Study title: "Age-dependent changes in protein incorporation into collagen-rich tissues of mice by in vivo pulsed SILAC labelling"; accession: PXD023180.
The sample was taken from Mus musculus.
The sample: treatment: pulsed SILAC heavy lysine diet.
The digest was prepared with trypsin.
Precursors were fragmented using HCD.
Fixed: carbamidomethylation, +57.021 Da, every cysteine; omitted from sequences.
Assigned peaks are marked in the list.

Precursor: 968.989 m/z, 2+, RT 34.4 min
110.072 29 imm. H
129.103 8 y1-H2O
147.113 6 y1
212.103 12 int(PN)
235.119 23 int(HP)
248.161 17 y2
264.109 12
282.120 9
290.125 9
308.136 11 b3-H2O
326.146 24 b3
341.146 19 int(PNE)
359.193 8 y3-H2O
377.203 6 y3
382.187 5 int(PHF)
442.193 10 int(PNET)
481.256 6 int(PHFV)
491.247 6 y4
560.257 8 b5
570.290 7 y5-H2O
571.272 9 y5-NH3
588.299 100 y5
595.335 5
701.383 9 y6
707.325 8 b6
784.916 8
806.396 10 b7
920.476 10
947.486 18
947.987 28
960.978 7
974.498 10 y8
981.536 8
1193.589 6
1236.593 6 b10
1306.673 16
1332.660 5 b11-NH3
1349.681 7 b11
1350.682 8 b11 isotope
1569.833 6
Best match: STHPHFVR(cit)CIIPNETK, 0.45 or STHPHFVR(cit)CLIPNETK, 0.45
The sequence fits with Ile and with Leu.
Observed mass: 1935.963 Da